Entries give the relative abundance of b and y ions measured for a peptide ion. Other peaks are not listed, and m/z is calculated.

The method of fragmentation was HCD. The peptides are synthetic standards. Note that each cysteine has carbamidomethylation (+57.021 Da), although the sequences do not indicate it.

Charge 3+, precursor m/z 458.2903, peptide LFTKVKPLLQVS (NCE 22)
    106.050, int 1.00 <y1>
    584.876, int 0.72 <b10++>
    261.160, int 0.43 <b2>
    634.410, int 0.43 <b11++>
    205.118, int 0.26 <y2>
    520.847, int 0.08 <b9++>
    362.207, int 0.07 <b3>
    556.856, int 0.06 <y10++>
    589.371, int 0.06 <b5>
    630.390, int 0.04 <y11++>
    464.305, int 0.02 <b8++>
    490.302, int 0.02 <b4>
    506.332, int 0.02 <y9++>
    927.603, int 0.02 <b8>
    1040.687, int 0.01 <b9>

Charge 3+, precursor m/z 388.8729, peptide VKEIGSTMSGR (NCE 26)
    319.172, int 1.00 <y3>
    450.213, int 0.59 <y4>
    551.261, int 0.14 <y5>
    232.140, int 0.11 <y2>
    715.398, int 0.08 <b7>
    175.119, int 0.07 <y1>
    533.271, int 0.07 <y10++>
    614.351, int 0.06 <b6>
    225.610, int 0.05 <y4++>
    228.171, int 0.05 <b2>
    527.319, int 0.05 <b5>
    638.293, int 0.04 <y6>
    695.314, int 0.04 <y7>
    276.134, int 0.03 <y5++>
    357.213, int 0.03 <b3>
    160.090, int 0.02 <y3++>
    470.297, int 0.02 <b4>
    808.398, int 0.01 <y8>

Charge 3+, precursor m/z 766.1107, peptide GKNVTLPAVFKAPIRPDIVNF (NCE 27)
    949.549, int 1.00 <y17++>
    1056.104, int 0.79 <y19++>
    1070.599, int 0.79 <y9>
    186.124, int 0.64 <b2>
    1009.102, int 0.57 <b19++>
    166.086, int 0.43 <y1>
    280.129, int 0.43 <y2>
    399.235, int 0.36 <b4>
    613.866, int 0.36 <b12++>
    1141.636, int 0.36 <y10>
    842.483, int 0.29 <y15++>
    999.083, int 0.29 <y18++>
    1027.594, int 0.29 <b10>
    300.167, int 0.21 <b3>
    899.025, int 0.21 <y16++>
    1066.123, int 0.21 <b20++>
    613.367, int 0.14 <b6>
    796.985, int 0.14 <b15++>
    880.525, int 0.14 <b9>
    903.025, int 0.14 <b17++>
    959.567, int 0.14 <b18++>
    635.369, int 0.07 <y11++>
    1416.800, int 0.07 <y12>

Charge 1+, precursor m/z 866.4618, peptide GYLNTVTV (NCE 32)
    221.092, int 1.00 <b2>
    334.176, int 0.74 <b3>
    549.267, int 0.59 <b5>
    219.134, int 0.37 <y2>
    448.219, int 0.28 <b4>
    648.335, int 0.22 <b6>

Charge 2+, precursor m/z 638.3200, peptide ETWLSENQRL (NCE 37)
    746.379, int 1.00 <y6>
    859.463, int 0.48 <y7>
    1045.542, int 0.17 <y8>
    659.347, int 0.15 <y5>
    530.305, int 0.14 <y4>
    231.098, int 0.05 <b2>
    288.203, int 0.03 <y2>
    416.262, int 0.03 <y3>
    417.177, int 0.02 <b3>
    132.102, int 0.01 <y1>